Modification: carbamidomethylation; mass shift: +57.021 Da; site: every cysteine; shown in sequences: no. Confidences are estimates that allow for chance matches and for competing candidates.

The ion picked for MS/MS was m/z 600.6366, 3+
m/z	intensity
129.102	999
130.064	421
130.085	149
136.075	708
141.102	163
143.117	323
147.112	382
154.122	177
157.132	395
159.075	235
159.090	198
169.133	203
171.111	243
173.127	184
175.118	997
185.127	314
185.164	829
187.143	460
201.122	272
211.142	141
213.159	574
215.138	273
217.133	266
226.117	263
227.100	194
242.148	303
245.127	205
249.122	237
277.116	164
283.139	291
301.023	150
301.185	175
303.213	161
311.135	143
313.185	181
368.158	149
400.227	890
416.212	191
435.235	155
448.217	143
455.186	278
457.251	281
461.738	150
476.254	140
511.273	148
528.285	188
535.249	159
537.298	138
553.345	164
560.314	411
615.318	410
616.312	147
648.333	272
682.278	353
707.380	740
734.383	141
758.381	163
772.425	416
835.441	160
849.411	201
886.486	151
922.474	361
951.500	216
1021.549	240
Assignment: DGKFSISNPFFGAEKR
Confidence: 99%
PTMs: none
Formula: C82H122N22O24
Calculated monoisotopic mass: 1798.9002 Da
Explained intensity: 20%
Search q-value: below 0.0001
From protein: Pyruvate:ferredoxin oxidoreductase gamma subunit (porC, A0A0K2G9G6)
Protein positions: 32-47
Observed mass: 1798.888 Da
Explained peaks: 175.12: y1, 303.21: y2, 560.31: y5, 707.38: y6, 951.50: y8, 476.25: y8 2+, 448.22: b4, 535.25: b5, 648.33: b6, 849.41: b8, 283.14: b3-H2O

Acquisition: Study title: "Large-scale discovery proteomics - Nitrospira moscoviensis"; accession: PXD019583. Organism of origin: Nitrospira moscoviensis. Conditions of this sample: run type: fraction series; strain: M-1; genome: NZ_CP011801.1; material: cells; medium: NOB mineral salts medium with nitrite; setting: membrane bioreactor, steady state; extract: soluble protein fraction, high pH reversed-phase fractionated; fraction: high pH fraction 6. Digest: trypsin. The instrument in this experiment was Q Exactive.